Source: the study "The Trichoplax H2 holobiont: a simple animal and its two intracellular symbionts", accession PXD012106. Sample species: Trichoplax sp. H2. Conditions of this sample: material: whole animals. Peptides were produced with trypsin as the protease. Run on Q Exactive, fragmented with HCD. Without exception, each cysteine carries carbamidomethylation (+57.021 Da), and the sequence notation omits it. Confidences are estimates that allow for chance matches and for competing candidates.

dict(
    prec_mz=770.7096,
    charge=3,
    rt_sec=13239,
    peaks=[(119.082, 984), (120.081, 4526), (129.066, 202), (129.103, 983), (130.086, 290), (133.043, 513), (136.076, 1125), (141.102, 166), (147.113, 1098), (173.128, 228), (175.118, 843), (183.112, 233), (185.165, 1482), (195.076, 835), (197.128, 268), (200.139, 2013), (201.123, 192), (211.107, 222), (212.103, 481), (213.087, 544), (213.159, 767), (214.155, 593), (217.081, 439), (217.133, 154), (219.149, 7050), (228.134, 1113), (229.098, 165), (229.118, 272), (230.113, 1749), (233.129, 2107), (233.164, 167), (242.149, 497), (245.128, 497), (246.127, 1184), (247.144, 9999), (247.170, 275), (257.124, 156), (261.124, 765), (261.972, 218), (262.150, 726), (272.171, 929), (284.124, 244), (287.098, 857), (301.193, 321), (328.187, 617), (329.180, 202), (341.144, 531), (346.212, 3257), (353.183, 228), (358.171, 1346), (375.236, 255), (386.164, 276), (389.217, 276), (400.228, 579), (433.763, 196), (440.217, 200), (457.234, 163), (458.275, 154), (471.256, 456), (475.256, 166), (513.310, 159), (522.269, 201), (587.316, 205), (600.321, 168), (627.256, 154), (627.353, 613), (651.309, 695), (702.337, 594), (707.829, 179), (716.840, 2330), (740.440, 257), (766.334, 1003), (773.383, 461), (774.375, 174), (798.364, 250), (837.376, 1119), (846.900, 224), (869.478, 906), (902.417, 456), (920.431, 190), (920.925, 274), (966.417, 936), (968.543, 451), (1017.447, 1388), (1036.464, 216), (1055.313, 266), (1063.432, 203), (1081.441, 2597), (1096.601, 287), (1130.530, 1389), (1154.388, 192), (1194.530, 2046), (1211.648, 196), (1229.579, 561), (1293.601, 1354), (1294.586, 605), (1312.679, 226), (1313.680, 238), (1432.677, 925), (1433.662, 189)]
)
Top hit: TQQLFPYPDALDDESKDTVK
ID confidence: 90%
Modifications: none | Chemical formula: C102H156N24O37 | Precursor mass error: +0.3 ppm | Intensity explained: 23% | Observed mass: 2309.107 Da | Stretches of unproven order: T1-Q2, P8-L11, D12-V19
Fragment assignments: 120.081: immonium F, 129.103: y1-18, 130.086: y1-17, 136.076: immonium Y, 147.113: y1, 212.103: b2-18, 213.087: b2-17, 230.113: b2, 284.124: internal-PDA, 341.144: b3-17, 358.171: b3, 389.217: internal-QLF, 471.256: b4, 600.321: b5-18, 627.256: internal-PDALDD, 707.829: y13-18^2, 716.840: y13^2, 798.364: y14^2, 846.900: y15^2, 920.431: y16^2, 920.925: y16^2 M+1, 1036.464: y9, 1432.677: y13
Another precursor seems to contribute: NLTDQVEINLQPR, charge 2, m/z 770.41; its peaks: 175.118: y1, 228.134: b2, 272.171: y2, 329.180: b3, 400.228: y3, 513.310: y4, 627.353: y5, 740.440: y6, 869.478: y7, 968.543: y8, 1096.601: y9, 1312.679: y11